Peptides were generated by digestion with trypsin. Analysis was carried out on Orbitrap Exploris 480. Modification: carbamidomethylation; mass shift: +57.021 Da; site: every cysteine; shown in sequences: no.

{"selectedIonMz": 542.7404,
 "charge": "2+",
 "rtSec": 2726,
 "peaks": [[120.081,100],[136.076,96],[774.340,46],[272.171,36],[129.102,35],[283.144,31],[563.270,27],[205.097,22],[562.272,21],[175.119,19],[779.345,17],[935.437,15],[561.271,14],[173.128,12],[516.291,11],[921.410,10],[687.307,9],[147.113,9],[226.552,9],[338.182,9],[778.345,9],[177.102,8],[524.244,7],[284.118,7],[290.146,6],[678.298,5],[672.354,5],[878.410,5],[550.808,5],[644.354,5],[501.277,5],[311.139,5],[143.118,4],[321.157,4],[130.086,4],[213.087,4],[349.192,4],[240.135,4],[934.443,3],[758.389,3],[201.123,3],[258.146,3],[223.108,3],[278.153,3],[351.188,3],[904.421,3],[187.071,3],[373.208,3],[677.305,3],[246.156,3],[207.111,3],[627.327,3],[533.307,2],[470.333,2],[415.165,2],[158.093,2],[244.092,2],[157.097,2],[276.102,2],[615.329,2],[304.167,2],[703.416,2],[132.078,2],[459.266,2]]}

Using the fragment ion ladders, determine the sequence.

The uncharged mass of the precursor at m/z 542.7404 (2+) is 1083.466 Da.

The y series is read from the C-terminus and starts from water plus a proton (19.018):
y1 175.119: +156.101 = R
y2 338.182: +163.063 = Y
y ion 524.244: +186.062 = a gap consistent with W, or A + D, or E + G
y ion 687.307: +163.063 = Y
y ion 774.340: +87.033 = S
y ion 921.410: +147.070 = F
From: last y ion; to: whole peptide (MH+); difference: 163.06 = Y

These singly charged ions give only part of the sequence: YFSY[gap 186.062]YR.

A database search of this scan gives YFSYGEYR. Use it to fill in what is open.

GE accounts for the 186.062 gap (calc. 186.064).
Total: 1083.466 Da calculated, 1083.466 Da from the precursor.

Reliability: 99%
Fragment matches:
120.081  imm. F
136.076  imm. Y
158.093  y1-17
175.119  y1
187.071  int. GE
283.144  a2
311.139  b2
321.157  y2-17
338.182  y2
524.244  y4
687.307  y5
774.340  y6
921.410  y7
Probably mixed in: GIKFSVAYNQGNVAR, charge 3, m/z 541.96; its peaks: y2 246.156, y4 459.266, y5 516.291, b5 533.307, b7 703.416, y7 758.389